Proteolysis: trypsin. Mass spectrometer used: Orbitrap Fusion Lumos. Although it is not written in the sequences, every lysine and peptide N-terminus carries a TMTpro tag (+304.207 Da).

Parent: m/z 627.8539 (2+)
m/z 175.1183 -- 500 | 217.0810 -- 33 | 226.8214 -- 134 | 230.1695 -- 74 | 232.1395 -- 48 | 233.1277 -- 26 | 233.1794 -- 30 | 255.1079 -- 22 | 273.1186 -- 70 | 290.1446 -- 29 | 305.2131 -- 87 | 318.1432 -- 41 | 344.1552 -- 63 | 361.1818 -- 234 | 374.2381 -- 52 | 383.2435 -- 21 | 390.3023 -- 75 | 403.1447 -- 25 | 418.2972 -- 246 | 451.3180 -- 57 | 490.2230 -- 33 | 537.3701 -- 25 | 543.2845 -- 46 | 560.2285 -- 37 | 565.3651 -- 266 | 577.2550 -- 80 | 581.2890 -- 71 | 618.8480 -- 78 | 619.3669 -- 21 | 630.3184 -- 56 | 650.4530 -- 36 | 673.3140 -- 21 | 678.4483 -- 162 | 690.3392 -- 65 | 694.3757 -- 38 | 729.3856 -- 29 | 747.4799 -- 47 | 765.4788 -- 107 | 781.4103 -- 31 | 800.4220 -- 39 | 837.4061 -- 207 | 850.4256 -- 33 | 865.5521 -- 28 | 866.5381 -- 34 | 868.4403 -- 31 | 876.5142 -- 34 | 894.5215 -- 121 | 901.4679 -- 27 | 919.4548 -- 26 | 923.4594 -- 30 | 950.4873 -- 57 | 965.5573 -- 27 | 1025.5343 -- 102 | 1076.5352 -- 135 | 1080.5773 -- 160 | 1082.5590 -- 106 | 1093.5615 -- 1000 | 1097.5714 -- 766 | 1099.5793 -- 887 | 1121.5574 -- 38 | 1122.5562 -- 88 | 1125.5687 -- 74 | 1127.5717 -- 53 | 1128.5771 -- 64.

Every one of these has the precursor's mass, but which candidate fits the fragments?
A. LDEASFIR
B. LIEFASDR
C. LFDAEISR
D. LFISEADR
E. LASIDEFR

D; LFISEADR.

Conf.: very strong
Peaks accounted for: {"175.12": "y1", "273.12": "y2-NH3", "290.14": "y2", "305.21": "cleaved tag", "344.16": "y3-NH3", "361.18": "y3", "390.30": "a1", "403.14": "int(SEAD)", "418.30": "b1", "490.22": "y4", "537.37": "a2", "560.23": "y5-NH3", "565.37": "b2", "577.26": "y5", "618.85": "precursor-H2O^2+", "650.45": "a3", "673.31": "y6-NH3", "678.45": "b3", "690.34": "y6", "765.48": "b4", "837.41": "y7", "876.51": "b5-H2O", "894.52": "b5", "965.56": "b6", "1080.58": "b7"}